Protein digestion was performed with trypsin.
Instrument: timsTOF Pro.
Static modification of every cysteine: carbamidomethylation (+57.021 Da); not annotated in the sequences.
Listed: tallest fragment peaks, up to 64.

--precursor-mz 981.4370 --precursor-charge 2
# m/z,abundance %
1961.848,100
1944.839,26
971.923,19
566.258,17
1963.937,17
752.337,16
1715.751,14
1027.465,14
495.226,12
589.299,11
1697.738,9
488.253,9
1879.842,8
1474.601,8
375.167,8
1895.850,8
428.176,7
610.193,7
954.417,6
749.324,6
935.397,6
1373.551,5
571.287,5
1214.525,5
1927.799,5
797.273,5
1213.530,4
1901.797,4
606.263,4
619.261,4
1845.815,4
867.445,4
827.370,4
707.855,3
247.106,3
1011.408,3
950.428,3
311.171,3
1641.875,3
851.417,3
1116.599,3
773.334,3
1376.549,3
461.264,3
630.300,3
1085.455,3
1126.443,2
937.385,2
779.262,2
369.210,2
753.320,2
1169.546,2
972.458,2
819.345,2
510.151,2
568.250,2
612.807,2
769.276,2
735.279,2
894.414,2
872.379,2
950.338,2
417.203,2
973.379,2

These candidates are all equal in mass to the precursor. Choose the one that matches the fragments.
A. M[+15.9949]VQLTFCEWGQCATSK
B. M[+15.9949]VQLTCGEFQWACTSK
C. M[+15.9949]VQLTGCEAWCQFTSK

M[+15.9949]VQLTCGEFQWACTSK (B).

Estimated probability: 99%
Peak annotations:
495.226  y4
566.258  y5 +A
752.337  y6 +W
1027.465  y8 +FQ
1213.530  y10 +GE
1373.551  y11 +C
1474.601  y12 +T
1715.751  y14 +QL
247.106  b2 +M[+15.9949]V
375.167  b3 +Q
488.253  b4 +L
589.299  b5 +T
749.324  b6 +C
935.397  b8 +GE
1697.738  y14-H2O
311.171  b3-CH4SO
571.287  b5-H2O
1961.848  precursor
1214.525  y10 M+1